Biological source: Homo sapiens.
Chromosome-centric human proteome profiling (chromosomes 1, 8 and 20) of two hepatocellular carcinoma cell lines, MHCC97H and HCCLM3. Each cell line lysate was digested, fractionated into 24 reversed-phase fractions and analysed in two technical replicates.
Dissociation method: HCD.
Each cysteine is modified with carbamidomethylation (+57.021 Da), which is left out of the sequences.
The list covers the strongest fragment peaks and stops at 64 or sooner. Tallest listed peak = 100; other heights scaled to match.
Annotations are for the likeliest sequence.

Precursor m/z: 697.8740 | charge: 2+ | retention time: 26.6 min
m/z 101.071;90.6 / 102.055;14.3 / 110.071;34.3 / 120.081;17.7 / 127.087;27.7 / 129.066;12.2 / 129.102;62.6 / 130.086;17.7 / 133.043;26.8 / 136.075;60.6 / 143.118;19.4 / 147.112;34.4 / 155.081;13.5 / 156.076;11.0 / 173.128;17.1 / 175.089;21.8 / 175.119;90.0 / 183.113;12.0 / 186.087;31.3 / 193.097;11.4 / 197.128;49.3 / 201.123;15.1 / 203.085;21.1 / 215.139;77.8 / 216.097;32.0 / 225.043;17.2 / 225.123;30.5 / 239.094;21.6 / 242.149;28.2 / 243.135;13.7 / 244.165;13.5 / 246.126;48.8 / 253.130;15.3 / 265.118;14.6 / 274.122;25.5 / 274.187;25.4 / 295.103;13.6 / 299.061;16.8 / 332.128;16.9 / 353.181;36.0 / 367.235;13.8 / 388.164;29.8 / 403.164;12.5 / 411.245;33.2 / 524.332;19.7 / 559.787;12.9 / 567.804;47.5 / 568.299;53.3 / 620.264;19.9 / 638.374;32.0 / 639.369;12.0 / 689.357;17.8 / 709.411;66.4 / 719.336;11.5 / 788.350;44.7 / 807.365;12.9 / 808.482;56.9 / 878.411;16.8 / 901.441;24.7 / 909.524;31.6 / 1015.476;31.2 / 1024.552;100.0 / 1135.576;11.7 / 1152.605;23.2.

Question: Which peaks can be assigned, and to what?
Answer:
y9 1024.55
Q immonium 101.07
y1 175.12
a2 215.14
y6 709.41
y7 808.48
y10-NH3 2+ 568.30
y10-H2O 2+ 567.80
b3-H2O 353.18
H immonium 110.07
y3 411.25
y5 638.37
y8 909.52
internal-AN 186.09
b2-H2O 225.12
internal-LQ 242.15
y2 274.19
y10 1152.61
y4 524.33
parent-NH3 2+ 689.36
internal-TV-CO 173.13
internal-TV 201.12
a1 102.06
b2 243.14
internal-TV-H2O 183.11
y10-NH3 1135.58

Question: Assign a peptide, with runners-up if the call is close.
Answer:
- ELQN[+0.9840]TVANLHVR | confident, 99%

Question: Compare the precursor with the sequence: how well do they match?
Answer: The calculated m/z equals 697.8730; accordingly, the error equals +1.5 ppm.

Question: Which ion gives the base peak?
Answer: m/z 1024.552 is labelled y9, which refers to the last 9 residues (NTVANLHVR), charge 1+.

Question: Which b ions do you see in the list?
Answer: b2.